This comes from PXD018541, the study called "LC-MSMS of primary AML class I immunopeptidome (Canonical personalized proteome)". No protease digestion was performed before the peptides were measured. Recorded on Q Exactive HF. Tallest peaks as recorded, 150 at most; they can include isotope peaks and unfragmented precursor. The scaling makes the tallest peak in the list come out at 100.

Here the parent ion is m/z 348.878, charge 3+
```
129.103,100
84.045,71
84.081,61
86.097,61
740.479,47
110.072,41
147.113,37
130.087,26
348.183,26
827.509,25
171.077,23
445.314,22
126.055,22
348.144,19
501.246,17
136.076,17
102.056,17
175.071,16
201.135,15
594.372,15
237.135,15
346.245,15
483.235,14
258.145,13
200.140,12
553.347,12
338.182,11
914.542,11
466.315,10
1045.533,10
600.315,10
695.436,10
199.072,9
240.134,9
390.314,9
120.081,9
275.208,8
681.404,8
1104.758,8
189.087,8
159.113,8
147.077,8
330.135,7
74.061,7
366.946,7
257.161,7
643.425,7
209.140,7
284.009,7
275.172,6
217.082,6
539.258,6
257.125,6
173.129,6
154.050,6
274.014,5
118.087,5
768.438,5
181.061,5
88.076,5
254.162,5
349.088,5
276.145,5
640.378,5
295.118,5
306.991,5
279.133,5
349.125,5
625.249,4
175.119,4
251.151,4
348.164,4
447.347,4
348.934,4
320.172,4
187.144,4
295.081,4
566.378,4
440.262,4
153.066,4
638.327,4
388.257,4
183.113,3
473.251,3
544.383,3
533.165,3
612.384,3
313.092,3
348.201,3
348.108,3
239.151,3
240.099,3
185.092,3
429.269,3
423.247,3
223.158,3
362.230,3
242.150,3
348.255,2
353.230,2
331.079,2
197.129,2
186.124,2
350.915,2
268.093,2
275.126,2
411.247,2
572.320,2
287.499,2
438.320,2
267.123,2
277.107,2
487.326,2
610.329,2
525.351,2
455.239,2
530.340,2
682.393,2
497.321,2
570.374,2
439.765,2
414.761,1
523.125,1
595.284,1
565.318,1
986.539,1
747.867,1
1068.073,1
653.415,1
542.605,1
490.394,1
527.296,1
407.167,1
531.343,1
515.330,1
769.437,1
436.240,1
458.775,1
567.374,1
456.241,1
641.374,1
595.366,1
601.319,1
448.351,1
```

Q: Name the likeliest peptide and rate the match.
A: HVTYVVAKK
Confidence in the match: 99%

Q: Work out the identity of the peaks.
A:
- 74.061: y1(2+)
- 84.081: imm(K-17)
- 110.072: imm(H)
- 129.103: y1-18
- 130.087: y1-17
- 136.076: imm(Y)
- 147.113: y1
- 209.140: a2
- 223.158: y4(2+)
- 237.135: b2
- 275.208: y2
- 320.172: b3-18
- 338.182: b3
- 346.245: y3
- 445.314: y4
- 473.251: a4
- 483.235: b4-18
- 501.246: b4
- 544.383: y5
- 572.320: a5
- 600.315: b5
- 601.319: b5+i

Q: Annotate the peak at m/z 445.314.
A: What appears at m/z 445.314 is y4, namely the last 4 residues (VAKK), charge 1+.

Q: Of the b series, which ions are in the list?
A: b2, b3, b4 and b5.

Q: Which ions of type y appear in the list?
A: y1, y2, y3, y4 and y5.

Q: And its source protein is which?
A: pre-rRNA 2'-O-ribose RNA methyltransferase FTSJ3 (FTSJ3, Q8IY81), residues 797 to 805.